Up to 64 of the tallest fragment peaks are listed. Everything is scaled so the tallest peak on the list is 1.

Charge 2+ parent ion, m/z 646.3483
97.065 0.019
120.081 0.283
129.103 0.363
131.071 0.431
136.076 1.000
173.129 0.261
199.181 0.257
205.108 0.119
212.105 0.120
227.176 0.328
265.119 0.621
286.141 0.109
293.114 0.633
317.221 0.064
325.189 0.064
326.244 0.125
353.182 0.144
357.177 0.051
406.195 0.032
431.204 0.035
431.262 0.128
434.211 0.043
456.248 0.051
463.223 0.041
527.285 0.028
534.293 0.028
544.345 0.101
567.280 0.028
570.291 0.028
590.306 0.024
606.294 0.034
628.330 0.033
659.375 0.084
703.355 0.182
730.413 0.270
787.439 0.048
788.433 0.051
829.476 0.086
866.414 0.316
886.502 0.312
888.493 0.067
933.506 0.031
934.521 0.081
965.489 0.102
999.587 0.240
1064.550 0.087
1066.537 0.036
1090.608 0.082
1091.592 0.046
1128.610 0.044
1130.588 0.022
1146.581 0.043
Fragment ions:
immonium Y: 136.076
b2: 293.114
a2: 265.119
y1-H2O: 129.103
y9: 886.502
y7: 730.413
y10: 999.587
y4: 431.262
internal VAD: 286.141
y5: 544.345
y8: 829.476
y6: 659.375
y3: 317.221
internal DINL: 456.248
y11: 1128.610
b4: 463.223
b3: 406.195
Candidates, best first:
1) YELGVADINLGK	0.99
Elemental formula: C58H94N14O19
Theoretical neutral mass: 1290.6820 Da
Bonds covered: 9 of 11
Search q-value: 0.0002
Protein match: Nucleolar protein 56 (PF3D7_1118500, Q8III3)
Residues: 90-101
Order taken from the database: L10-K12

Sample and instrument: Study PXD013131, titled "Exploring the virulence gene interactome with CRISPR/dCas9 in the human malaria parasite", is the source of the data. Source species: Plasmodium falciparum 3D7. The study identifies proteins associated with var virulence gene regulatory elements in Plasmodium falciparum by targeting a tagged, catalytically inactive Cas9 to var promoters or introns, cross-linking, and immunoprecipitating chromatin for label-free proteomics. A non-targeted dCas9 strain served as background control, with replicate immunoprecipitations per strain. Conditions of this sample: strain: 3D7. Proteolysis: trypsin. MS2 spectra: HCD, acquired on Q Exactive HF-X.